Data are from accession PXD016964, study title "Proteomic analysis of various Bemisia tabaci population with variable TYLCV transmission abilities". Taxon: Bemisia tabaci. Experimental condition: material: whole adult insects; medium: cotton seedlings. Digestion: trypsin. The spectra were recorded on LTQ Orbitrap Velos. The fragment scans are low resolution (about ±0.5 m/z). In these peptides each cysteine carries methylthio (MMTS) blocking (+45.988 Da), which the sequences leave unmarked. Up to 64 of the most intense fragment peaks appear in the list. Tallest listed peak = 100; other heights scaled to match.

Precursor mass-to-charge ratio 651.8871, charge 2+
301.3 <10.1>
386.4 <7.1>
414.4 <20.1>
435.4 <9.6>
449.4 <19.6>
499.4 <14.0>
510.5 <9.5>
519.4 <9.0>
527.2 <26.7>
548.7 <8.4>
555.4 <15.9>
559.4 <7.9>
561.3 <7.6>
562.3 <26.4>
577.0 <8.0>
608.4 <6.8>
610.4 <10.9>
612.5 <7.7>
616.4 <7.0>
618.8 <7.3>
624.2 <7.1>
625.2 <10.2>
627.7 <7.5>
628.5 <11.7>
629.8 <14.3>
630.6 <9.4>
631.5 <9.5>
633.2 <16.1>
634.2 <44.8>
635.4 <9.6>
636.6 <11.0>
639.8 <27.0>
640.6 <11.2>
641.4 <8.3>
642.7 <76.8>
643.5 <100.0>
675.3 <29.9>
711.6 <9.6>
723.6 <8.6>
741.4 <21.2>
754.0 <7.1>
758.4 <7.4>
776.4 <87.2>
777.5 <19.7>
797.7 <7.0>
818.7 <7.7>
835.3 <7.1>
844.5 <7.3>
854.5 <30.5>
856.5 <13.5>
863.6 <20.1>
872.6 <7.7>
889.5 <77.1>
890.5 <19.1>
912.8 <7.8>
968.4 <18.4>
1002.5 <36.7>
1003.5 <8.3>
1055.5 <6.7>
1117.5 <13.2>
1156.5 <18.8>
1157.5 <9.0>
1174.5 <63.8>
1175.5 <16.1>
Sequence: KGDILTLLNSTK [confident, 99%]
Elemental formula: C57H103N15O19
Calculated monoisotopic mass: 1301.7555 Da
Precursor mass error: +3.2 ppm
Bond coverage: 11 of 11
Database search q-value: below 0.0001
From protein: SH3 domain-containing protein (BEMITA_LOCUS3371, A0A9P0CBB6)
Location: 1073-1084
Labelled peaks: 562.3 y_5, 675.3 y_6, 776.4 y_7, 889.5 y_8, 1002.5 y_9, 1117.5 y_10, 559.4 y_10 2+, 1174.5 y_11, 527.2 b_5, 741.4 b_7, 854.5 b_8, 968.4 b_9, 1055.5 b_10, 1156.5 b_11, 758.4 y_7-H2O, 872.6 y_8-NH3, 642.7 prec-H2O 2+, 777.5 y_7 isotope, 890.5 y_8 isotope, 1003.5 y_9 isotope, 1157.5 b_11 isotope, 1175.5 y_11 isotope